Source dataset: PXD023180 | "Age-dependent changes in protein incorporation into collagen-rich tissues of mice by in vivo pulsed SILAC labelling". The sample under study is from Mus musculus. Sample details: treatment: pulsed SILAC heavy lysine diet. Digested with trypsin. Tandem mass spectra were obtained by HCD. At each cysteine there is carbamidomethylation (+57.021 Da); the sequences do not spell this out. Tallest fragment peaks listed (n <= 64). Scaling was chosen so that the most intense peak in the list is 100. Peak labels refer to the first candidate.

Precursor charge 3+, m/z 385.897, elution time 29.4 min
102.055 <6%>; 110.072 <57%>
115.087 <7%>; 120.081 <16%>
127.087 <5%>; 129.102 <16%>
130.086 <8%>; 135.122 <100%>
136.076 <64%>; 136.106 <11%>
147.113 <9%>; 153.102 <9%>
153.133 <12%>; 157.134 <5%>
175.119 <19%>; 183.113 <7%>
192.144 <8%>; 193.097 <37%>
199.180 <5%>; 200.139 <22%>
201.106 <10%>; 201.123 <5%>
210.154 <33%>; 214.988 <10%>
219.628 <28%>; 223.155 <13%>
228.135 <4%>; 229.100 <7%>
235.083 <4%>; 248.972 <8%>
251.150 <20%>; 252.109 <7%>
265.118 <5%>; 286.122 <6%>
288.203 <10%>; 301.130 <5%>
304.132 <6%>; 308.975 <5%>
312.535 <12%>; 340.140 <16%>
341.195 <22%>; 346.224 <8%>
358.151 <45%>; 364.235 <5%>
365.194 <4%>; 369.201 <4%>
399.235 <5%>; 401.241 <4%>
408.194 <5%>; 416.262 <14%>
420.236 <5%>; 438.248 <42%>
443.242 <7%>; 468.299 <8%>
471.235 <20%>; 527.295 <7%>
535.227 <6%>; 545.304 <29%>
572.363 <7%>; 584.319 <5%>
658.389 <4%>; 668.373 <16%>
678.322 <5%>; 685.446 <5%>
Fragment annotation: 153.133 y1 +K[+6.0201] | 210.154 y2 +G | 341.195 y3 +M | 438.248 y4 +P | 219.628 y4++ | 572.363 y5 +K[+6.0201] | 685.446 y6 +L | 468.299 y8++ +HL | 312.535 y8+++ | 358.151 b3 +GYH | 471.235 b4 +L | 584.319 b5 +L | 135.122 y1-H2O | 136.106 y1-NH3 | 192.144 y2-H2O | 420.236 y4-H2O | 340.140 b3-H2O | 193.097 a2 | 443.242 a4 | 201.106 int PM-CO | 223.155 int HL-CO | 229.100 int PM | 251.150 int HL | 286.122 int PMG | 301.130 int YH | 364.235 int HLL | 527.295 int YHLL | 110.072 immonium H | 136.076 immonium Y
Peptide matches:
* GYHLLK[+6.0201]PMGK[+6.0201], high
Theoretical neutral mass: 1154.6673 Da
Source protein: Synaptic vesicle membrane protein VAT-1 homolog (Vat1, Q62465)
Measured neutral mass: 1154.669 Da
Order not fixed by the main ion series: G1-Y2